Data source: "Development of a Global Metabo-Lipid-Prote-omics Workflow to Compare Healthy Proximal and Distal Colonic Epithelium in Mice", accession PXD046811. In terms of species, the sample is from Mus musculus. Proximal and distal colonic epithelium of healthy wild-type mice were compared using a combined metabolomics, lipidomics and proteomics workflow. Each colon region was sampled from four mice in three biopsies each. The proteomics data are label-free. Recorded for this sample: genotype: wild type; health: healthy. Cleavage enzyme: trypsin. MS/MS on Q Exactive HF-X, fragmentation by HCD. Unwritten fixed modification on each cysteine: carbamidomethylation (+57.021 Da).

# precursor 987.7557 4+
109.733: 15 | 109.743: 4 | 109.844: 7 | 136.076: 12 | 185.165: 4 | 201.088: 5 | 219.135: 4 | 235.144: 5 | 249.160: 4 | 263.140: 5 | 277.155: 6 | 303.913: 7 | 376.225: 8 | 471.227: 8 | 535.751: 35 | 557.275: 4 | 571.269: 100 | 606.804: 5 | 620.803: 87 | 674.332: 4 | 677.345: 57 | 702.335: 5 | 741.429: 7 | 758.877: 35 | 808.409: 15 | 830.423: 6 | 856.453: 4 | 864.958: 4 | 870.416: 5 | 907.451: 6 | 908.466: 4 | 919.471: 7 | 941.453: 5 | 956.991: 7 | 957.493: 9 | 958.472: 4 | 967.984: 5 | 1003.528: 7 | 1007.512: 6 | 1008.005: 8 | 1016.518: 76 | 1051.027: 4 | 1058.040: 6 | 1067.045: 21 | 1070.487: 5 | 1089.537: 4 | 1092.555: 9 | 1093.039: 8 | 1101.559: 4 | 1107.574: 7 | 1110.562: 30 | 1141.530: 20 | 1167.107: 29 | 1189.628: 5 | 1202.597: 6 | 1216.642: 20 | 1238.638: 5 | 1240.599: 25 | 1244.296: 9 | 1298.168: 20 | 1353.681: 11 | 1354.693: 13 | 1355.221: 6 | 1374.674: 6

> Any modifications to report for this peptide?
No.

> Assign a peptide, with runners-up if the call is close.
CLRPEDVAEAVIYVLSTPPHVQVGDIQMRPTEQVT, probability 99%

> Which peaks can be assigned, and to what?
{"imm Y": 136.076, "int AE": 201.088, "y2": 219.135, "int YV-CO": 235.144, "int IY-CO": 249.160, "int YV": 263.140, "int IY": 277.155, "int VIY": 376.225, "b8^2+": 471.227, "b9^2+": 535.751, "b10^2+": 571.269, "b11^2+": 620.803, "y6": 674.332, "b12^2+": 677.345, "b13^2+": 758.877, "b14^2+": 808.409, "y7": 830.423, "b15-NH3^2+": 856.453, "b15^2+": 864.958, "b7": 870.416, "b16^2+": 908.466, "y16^2+": 919.471, "b8": 941.453, "y17^2+": 967.984, "b18^2+": 1007.512, "y18-NH3^2+": 1008.005, "y18^2+": 1016.518, "y19-H2O^2+": 1058.040, "y19^2+": 1067.045, "b9": 1070.487, "y9": 1089.537, "y20-H2O^2+": 1101.559, "y20^2+": 1110.562, "b10": 1141.530, "y21^2+": 1167.107, "y22^2+": 1216.642, "b11": 1240.599, "y23^2+": 1298.168, "b12": 1353.681, "y24^2+": 1354.693, "y12": 1374.674}

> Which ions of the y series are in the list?
y2, y6, y7, y9, y12, y16, y17, y18, y19, y20, y21, y22, y23 and y24.

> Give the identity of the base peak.
It is b10^2+ at m/z 571.269: the first 10 residues (CLRPEDVAEA), charge 2+.

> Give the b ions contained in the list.
b7, b8, b9, b10, b11, b12, b13, b14, b15, b16 and b18.